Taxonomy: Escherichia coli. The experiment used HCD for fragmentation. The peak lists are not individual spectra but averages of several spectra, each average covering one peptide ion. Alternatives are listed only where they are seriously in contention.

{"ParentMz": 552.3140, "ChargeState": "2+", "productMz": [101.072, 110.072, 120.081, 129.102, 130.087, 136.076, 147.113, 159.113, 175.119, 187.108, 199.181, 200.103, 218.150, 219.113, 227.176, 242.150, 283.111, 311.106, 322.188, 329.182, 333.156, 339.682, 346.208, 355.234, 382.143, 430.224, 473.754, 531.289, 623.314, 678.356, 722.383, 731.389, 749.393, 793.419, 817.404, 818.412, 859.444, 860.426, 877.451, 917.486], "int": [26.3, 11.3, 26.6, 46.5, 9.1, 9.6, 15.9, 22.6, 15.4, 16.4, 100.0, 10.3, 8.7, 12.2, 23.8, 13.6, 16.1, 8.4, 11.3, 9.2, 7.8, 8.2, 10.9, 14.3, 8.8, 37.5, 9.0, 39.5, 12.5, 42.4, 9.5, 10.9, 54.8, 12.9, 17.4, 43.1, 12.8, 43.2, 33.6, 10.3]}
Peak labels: y1 = 147.11 | y2 = 218.15 | y3 = 346.21 | y5 = 531.29 | y6 = 678.36 | y6(2+) = 339.68 | y7 = 749.39 | y8 = 877.45 | b2 = 227.18 | b3 = 355.23 | y1-18 = 129.10 | y1-17 = 130.09 | y3-17 = 329.18 | y8-17 = 860.43 | a2 = 199.18 | internal QA = 200.10 | internal AF = 219.11 | internal IQ = 242.15 | internal FGQ = 333.16 | Q immonium = 101.07 | F immonium = 120.08
First choice: IIQAFGQQAK
How sure: confident
PTMs: none | Formula: C50H82N14O14 | Calculated monoisotopic mass: 1102.6135 Da | Bond coverage: 7 of 9